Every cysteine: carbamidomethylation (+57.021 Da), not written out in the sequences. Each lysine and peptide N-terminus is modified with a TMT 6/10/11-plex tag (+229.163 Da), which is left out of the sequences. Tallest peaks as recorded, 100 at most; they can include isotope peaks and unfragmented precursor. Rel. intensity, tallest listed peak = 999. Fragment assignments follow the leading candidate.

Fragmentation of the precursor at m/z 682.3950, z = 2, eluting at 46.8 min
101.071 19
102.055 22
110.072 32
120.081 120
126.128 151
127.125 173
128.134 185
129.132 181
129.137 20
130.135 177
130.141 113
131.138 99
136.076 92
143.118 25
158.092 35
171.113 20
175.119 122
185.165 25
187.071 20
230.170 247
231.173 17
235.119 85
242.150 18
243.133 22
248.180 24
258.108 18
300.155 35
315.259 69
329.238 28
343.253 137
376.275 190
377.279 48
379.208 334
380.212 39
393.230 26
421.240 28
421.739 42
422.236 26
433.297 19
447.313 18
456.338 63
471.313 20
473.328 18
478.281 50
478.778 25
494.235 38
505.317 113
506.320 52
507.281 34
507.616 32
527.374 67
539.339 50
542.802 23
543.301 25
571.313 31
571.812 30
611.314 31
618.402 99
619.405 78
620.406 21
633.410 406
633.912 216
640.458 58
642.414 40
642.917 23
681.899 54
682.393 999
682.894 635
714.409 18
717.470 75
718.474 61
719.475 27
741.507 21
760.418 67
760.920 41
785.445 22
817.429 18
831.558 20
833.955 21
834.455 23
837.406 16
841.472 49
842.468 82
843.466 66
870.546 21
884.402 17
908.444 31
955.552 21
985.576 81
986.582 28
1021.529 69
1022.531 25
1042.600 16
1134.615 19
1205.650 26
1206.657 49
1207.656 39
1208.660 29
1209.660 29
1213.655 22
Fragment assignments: 102.055 E immonium | 120.081 F immonium | 126.128 reporter | 127.125 reporter | 128.134 reporter | 129.132 reporter | 129.137 reporter | 130.135 reporter | 130.141 reporter | 131.138 reporter | 158.092 y1-17 | 175.119 y1 | 230.170 tag ion | 231.173 tag ion isotope | 315.259 a1 | 343.253 b1 | 379.208 y3 | 380.212 y3 isotope | 456.338 b2 | 494.235 y4 | 527.374 b3 | 640.458 b4 | 682.393 precursor^2+ | 682.894 precursor^2+ isotope | 741.507 b5 | 837.406 y7 | 870.546 b6 | 908.444 y8 | 985.576 b7 | 986.582 b7 isotope | 1021.529 y9 | 1022.531 y9 isotope | 1042.600 b8
Suggested sequence: ILAITEN[+0.9840]GFR 99%
PTMs: deamidation on N7
Calculated mass: 1362.7710 Da
Precursor mass error: +3.3 ppm
Share of listed intensity explained: 58%
Neutral mass: 1362.775 Da
Order not fixed by the main ion series: none

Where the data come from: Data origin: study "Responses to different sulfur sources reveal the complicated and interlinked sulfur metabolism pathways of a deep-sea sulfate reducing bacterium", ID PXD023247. In terms of species, the sample is from Oceanidesulfovibrio marinus. Sample details: run type: fraction series; strain: CS1; material: cells. The proteins were cleaved with trypsin. Acquired on Q Exactive Plus with HCD.